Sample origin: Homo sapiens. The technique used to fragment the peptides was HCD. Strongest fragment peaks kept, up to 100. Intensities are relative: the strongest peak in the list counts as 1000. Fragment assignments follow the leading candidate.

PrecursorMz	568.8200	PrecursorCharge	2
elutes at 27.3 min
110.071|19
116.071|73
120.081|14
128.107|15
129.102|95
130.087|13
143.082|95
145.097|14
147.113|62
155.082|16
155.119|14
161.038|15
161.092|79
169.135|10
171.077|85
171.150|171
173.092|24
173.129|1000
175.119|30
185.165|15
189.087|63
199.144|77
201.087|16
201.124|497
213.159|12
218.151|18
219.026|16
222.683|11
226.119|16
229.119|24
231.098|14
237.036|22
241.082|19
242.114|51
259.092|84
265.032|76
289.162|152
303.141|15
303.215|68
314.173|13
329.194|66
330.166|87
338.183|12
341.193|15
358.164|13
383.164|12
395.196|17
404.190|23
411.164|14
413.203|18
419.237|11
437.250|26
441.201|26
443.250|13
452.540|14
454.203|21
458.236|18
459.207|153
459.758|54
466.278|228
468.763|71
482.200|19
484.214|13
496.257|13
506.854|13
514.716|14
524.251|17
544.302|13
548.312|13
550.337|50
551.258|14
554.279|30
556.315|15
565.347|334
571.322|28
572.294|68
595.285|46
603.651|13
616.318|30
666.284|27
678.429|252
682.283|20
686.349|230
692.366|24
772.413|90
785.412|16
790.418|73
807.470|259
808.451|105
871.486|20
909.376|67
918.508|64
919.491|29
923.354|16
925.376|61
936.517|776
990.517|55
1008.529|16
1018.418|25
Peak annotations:
y1 +K	147.113
y2 +R	303.215
y3 +Y	466.278
y4 +V	565.347
y5 +I	678.429
y6 +E	807.470
y7 +E	936.517
y7^2	468.763
b2 +TV	201.124
b3 +E	330.166
b4 +E	459.207
b5 +I	572.294
b8 +VYR	990.517
y1-18	129.102
y1-17	130.087
y4-17	548.312
y7-18	918.508
y7-17	919.491
y7-18^2	459.758
b4-18	441.201
b5-18	554.279
a2	173.129
a5	544.302
int(IV-28)	185.165
int(IV)	213.159
int(VE)	229.119
int(EE-28)	231.098
int(EE-18)	241.082
int(EE)	259.092
int(VEE)	358.164
int(VYR)	419.237
Hits:
#1 TVEEIVYRK | confident, 99%
PTMs: none; Molecular formula: C51H85N13O16; Calculated mass: 1135.6237 Da; Source protein: Chromodomain-helicase-DNA-binding protein 1-like (CHD1L, Q86WJ1); Location: 474-482; Organism: Homo sapiens; Order not fixed by the main ion series: T1-V2